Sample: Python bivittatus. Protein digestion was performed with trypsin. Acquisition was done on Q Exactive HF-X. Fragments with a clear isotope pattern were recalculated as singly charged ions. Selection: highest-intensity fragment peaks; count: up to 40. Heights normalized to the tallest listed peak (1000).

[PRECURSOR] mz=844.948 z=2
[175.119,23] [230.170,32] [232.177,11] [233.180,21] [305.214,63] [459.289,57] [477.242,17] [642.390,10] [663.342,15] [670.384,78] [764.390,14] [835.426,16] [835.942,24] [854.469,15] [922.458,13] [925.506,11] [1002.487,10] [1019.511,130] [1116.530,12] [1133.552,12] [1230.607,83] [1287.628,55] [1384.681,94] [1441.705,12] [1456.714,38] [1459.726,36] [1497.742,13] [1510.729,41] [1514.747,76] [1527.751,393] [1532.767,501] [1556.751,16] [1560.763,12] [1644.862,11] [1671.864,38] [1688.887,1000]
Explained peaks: y1 +R = 175.119, y5 = 477.242, y7 +SV = 663.342, y8 +T = 764.390, y9 +A = 835.426, y10 +S = 922.458, y11 +P = 1019.511, y12 +N = 1133.552, y13 +P = 1230.607, y14 +G = 1287.628, b2 +(tmtpro)-PG = 459.289, b4 +PN = 670.384, b6 +PS = 854.469, b7 +A = 925.506, y11-NH3 = 1002.487, y12-NH3 = 1116.530, b14-NH3 = 1497.742, a4 = 642.390, parent-H2O++ = 835.942, parent = 1688.887, intact tag = 305.214
Plausible peptides:
1) (tmtpro)-PGPNPSATSVGASSR | 99%
PTMs: a TMTpro tag on the N-terminus
Elemental formula: C64[13C]7H118N20[15N]2O25
Calculated monoisotopic mass: 1687.8814 Da
Cleavages seen: 10 of 14
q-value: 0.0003
Source protein: Protein transport protein Sec61 subunit beta (SEC61B, A0A9F2RAV3)
Protein positions: 2-16
Precursor neutral mass: 1687.881 Da
Order not shown by the fragments: S9-V10, G11-S14